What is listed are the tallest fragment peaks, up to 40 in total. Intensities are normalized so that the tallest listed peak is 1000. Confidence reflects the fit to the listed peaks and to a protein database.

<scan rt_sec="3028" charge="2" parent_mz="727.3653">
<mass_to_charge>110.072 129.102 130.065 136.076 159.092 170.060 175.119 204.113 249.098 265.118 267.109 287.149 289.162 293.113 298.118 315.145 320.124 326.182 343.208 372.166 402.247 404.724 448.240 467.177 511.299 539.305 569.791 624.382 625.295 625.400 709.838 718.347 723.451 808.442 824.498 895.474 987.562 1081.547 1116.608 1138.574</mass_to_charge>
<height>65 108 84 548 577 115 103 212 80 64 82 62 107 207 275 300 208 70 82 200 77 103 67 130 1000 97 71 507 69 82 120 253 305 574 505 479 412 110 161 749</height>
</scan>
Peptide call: SSYEYTVIPAPAR
Confidence: 0.90
Molecular formula: C66H100N16O21
Calculated monoisotopic mass: 1452.7249 Da
Precursor error: -6.1 ppm
Matched intensity: 46%
Bonds covered: 8 of 12
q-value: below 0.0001
Source protein: DUF4177 domain-containing protein (Pden_1927, A1B3C7)
Taxon: Paracoccus denitrificans
Observed mass: 1452.716 Da
Assigned peaks:
136.076  Imm-Y
175.119  y1
265.118  internal YT
293.113  internal YE
320.124  b3-H2O
326.182  y3-NH3
343.208  y3
467.177  b4
511.299  y5
624.382  y6
723.451  y7
824.498  y8
987.562  y9
1116.608  y10
Further peaks fit a co-eluting peptide: WQGWSPTAHLGGR (2+), giving y3 289.162, b2 315.145, b3 372.166, y4 402.247, y5 539.305, y8 808.442, y9 895.474, y10 1081.547, y11 1138.574

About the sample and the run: Origin (species): Paracoccus denitrificans SD1. The sample: material: cells. Protein digestion was performed with trypsin. How were the spectra acquired? On Orbitrap Exploris 480, using HCD.